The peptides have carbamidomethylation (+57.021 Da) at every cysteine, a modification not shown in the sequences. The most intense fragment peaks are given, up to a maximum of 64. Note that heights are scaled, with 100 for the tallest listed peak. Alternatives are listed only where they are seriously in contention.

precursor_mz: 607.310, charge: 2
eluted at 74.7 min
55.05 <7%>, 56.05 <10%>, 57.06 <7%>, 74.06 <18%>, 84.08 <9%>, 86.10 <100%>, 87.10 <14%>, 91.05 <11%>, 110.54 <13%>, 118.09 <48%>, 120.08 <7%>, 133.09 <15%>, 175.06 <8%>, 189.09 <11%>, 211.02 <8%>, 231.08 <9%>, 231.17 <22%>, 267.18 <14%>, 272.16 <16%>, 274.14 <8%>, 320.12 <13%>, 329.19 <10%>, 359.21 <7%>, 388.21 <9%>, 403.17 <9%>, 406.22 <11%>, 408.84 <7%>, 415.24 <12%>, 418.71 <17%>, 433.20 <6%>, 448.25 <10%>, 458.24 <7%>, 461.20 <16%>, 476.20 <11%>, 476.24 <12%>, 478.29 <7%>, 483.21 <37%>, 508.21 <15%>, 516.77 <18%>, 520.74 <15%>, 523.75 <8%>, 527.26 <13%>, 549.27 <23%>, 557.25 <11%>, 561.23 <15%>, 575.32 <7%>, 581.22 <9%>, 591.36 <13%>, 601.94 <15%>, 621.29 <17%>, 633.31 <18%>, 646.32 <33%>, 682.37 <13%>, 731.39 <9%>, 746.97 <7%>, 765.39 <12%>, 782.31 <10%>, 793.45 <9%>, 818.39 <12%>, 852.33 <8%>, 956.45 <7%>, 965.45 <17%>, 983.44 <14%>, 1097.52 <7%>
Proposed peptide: FGSIASTATM[+15.9949]IV
Est. probability: 90%
Calculated monoisotopic mass: 1212.6060 Da
Matched intensity: 33%
Measured neutral mass: 1212.605 Da
Order not shown by the fragments: F1-A5, S6-M10
Peak annotations: 118.09 y1, 231.17 y2, 476.24 b5, 983.44 b10, 458.24 b5-H2O, 646.32 b7-H2O, 965.45 b10-H2O, 448.25 a5, 74.06 Imm-T, 86.10 Imm-L/I, 120.08 Imm-F, 87.10 Imm-L/I isotope

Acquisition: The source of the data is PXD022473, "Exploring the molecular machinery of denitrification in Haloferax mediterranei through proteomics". Species of origin: Haloferax mediterranei ATCC 33500. Conditions of this sample: strain: R-4 (ATCC 33500); material: membrane fraction (detergent micelles); genotype: wild type; treatment: anaerobic with 50 mM nitrate (denitrifying); time: 6 days anaerobic incubation; medium: 20% salt water with 0.5% yeast extract; extract: Triton X-100 solubilised membrane proteins; method: reversed-phase peptide LC, positive ESI QTOF, Auto MS/MS. The protease used was trypsin. These are CID spectra.